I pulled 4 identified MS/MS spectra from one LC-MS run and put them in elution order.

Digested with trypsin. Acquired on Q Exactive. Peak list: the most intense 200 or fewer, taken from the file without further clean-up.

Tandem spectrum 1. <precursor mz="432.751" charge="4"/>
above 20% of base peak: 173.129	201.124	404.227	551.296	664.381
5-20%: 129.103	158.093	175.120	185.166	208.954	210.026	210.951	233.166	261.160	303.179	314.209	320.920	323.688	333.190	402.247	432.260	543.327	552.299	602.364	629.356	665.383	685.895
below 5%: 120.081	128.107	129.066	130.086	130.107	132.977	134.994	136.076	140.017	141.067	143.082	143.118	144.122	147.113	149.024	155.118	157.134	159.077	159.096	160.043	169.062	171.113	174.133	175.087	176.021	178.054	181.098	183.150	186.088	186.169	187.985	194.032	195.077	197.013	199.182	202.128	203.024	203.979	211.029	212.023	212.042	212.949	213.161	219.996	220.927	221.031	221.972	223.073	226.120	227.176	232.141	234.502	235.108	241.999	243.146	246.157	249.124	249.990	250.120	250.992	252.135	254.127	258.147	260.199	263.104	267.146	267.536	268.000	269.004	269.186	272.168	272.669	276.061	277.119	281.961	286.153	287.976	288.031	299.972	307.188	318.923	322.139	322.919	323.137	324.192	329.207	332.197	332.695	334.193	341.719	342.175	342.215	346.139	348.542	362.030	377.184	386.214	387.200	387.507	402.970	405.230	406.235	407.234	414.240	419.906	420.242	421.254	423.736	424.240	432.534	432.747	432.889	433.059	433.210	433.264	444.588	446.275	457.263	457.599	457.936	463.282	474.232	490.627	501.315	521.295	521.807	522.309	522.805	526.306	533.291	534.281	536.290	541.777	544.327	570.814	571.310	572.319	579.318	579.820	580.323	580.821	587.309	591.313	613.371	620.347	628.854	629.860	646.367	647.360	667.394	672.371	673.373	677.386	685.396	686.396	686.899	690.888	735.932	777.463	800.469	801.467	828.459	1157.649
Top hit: NAAVLVDNKKEPIGTR as its M+3 isotope
Estimated confidence: highly likely
Explained intensity: 12%; Bond coverage: 11 of 15
Fragment matches: a2 158.093; a2 iso1 159.096; b2-NH3 169.062; y1 175.120; b2 186.088; y5^2 272.168; y5^2 iso1 272.669; y3 333.190; y3 iso1 334.193; y4 446.275; y12^3 457.263; y12^3 iso1 457.599; y12^3 iso2 457.936; y9^2 521.807; y9^2 iso1 522.309; y5-NH3 526.306; y5 543.327; y5 iso1 544.327; y10^2 579.318; y10^2 iso1 579.820; y10^2 iso2 580.323; y10^2 iso3 580.821; y11-NH3^2 620.347; y11^2 628.854; y11^2 iso1 629.356; y11^2 iso2 629.860; y6 672.371; y6 iso1 673.373; y12^2 685.396; y12^2 iso1 685.895; y12^2 iso2 686.396; y12^2 iso3 686.899; y7 800.469; y7 iso1 801.467

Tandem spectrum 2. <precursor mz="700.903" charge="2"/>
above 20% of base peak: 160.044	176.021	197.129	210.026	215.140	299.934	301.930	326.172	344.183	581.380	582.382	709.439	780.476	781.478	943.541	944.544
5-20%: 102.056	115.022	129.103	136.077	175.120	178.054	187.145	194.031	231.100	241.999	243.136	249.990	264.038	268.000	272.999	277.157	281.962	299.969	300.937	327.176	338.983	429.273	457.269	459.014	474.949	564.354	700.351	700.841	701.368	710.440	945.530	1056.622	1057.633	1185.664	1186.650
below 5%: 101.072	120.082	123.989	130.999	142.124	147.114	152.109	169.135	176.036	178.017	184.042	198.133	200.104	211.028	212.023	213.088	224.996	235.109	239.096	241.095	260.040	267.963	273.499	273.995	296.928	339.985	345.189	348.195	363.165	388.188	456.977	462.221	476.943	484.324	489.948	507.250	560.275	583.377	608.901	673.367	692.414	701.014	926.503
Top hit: LTELYAQPPVLR as its M+1 isotope
Estimated confidence: almost certain
Explained intensity: 56%; Bond coverage: 8 of 11
Fragment matches: immonium Q 101.072; immonium E 102.056; immonium Y 136.077; y1 175.120; a2 187.145; b2-H2O 197.129; b2-H2O iso1 198.133; int. AQ 200.104; int. TE-H2O 213.088; b2 215.140; int. TE 231.100; int. YA 235.109; int. EL 243.136; int. LY 277.157; b3-H2O 326.172; b3-H2O iso1 327.176; b3 344.183; b3 iso1 345.189; int. LYA 348.195; int. YAQ 363.165; a4 429.273; b4 457.269; y4 484.324; int. TELY 507.250; y5-NH3 564.354; y5 581.380; y5 iso1 582.382; y6-NH3 692.414; y6 709.439; y6 iso1 710.440; y7 780.476; y7 iso1 781.478; y8 943.541; y8 iso1 944.544; y9 1056.622; y9 iso1 1057.633; y10 1185.664

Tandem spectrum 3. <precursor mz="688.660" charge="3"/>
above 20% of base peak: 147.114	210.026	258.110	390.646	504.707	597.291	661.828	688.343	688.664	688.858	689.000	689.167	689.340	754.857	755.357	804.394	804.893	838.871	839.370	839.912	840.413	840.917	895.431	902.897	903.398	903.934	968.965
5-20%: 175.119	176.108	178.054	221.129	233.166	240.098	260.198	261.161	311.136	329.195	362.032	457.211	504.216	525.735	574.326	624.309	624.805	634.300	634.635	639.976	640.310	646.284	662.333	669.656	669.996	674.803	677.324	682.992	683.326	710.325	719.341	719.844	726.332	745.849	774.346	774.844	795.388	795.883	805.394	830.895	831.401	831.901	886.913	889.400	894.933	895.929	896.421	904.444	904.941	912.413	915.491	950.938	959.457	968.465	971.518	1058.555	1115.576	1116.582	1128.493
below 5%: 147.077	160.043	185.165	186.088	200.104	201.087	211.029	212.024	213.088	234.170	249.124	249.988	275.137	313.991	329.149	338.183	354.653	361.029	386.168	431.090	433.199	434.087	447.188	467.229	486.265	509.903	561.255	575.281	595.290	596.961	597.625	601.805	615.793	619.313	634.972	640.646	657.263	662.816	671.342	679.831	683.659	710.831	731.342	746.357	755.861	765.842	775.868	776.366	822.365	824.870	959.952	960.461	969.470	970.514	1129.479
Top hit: GAEQAVADINAAGGINGEQIK + a calcium ion in place of two protons (+37.947 Da) (site open)
Estimated confidence: highly likely
Fragment matches: y1 147.114; int. AGG 186.088; int. AAG 200.104; b3-H2O 240.098; b3 258.110; y2 260.198; int. AEQ-H2O 311.136; int. AEQ 329.149; b4 386.168; b5 457.211; y5 574.326; y20^3 669.656; y20^3 iso1 669.996; y6-NH3 671.342; precursor-NH3^3 682.992; precursor^3 688.664; precursor^3 iso1 689.000; precursor^3 iso2 689.340; y14^2 719.341; y14^2 iso1 719.844; y15-H2O^2 745.849; y15-H2O^2 iso1 746.357; y15^2 754.857; y15^2 iso1 755.357; y15^2 iso2 755.861; y16-H2O^2 795.388; y16-NH3^2 795.883; y16^2 804.394; y16^2 iso1 804.893; y16^2 iso2 805.394; y17^2 839.912; y17^2 iso1 840.413; y17^2 iso2 840.917; y18-H2O^2 894.933; y18-NH3^2 895.431; y18-NH3^2 iso1 895.929; y18^2 903.934; y9 915.491; y19-H2O^2 959.457; y19-H2O^2 iso1 959.952; y19-H2O^2 iso2 960.461; y19^2 968.465; y19^2 iso1 968.965; y19^2 iso2 969.470

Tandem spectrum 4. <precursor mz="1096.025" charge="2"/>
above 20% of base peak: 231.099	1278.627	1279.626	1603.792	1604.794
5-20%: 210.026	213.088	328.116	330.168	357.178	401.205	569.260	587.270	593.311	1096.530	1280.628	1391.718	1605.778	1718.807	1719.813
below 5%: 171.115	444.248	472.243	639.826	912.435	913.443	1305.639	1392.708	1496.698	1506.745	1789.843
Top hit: TEVAADPDIPAGTEMVSMTVR as its M+1 isotope
Estimated confidence: highly likely
Explained intensity: 89%; Bond coverage: 9 of 20
Fragment matches: int. VA 171.115; b2-H2O 213.088; b2 231.099; int. DPD 328.116; b3 330.168; int. VAAD 357.178; b4 401.205; a5 444.248; b5 472.243; b6-H2O 569.260; b6 587.270; y5 593.311; b9 912.435; b9 iso1 913.443; y12 1278.627; y12 iso1 1279.626; y12 iso2 1280.628; y13 1391.718; y14 1506.745; y15 1603.792; y15 iso1 1604.794; y16 1718.807; y16 iso1 1719.813; y17 1789.843